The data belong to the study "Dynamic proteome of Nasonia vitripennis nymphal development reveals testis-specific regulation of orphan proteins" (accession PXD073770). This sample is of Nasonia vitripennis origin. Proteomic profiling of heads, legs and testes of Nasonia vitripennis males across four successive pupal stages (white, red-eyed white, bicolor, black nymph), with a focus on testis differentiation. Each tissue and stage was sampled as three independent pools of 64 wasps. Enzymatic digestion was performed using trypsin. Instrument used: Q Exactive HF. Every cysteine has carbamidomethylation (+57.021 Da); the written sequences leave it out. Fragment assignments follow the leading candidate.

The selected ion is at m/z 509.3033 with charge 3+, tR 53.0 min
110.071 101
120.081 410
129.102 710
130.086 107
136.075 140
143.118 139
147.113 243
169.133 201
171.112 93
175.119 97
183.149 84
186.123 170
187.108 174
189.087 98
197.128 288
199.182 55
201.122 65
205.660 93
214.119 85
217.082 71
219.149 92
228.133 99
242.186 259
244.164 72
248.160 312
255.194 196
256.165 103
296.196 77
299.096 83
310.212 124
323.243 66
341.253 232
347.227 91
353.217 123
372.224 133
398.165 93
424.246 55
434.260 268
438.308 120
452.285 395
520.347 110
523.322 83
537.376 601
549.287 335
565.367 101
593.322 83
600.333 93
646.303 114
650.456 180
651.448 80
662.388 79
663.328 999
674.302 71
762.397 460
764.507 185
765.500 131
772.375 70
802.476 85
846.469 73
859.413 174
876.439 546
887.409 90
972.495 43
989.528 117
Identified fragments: 147.113 y1 +K | 248.160 y2 +T | 347.227 y3 +V | 434.260 y4 +S | 549.287 y5 +D | 663.328 y6 +N | 762.397 y7 +V | 876.439 y8 +N | 989.528 y9 +I | 593.322 y11^2+ +PV | 242.186 b2 +LK | 341.253 b3 +V | 438.308 b4 +P | 537.376 b5 +V | 650.456 b6 +I | 764.507 b7 +N | 129.102 y1-H2O | 130.086 y1-NH3 | 646.303 y6-NH3 | 859.413 y8-NH3 | 972.495 y9-NH3 | 323.243 b3-H2O | 520.347 b5-NH3 | 169.133 int(VP-CO) | 186.123 int(NV-CO) | 187.108 int(SV) | 197.128 int(VP) | 201.122 int(VT) | 214.119 int(NV) | 228.133 int(IN) | 296.196 int(VPV) | 310.212 int(PVI) | 523.322 int(PVINV)
Putative IDs:
1. LKVPVINVNDSVTK - 99%
Error: +0.3 ppm; Intensity explained: 68%; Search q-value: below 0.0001; Protein match: Adenosylhomocysteinase (A0A7M6UV94); Protein positions: 174-187; Taxon: Nasonia vitripennis; Measured neutral mass: 1524.888 Da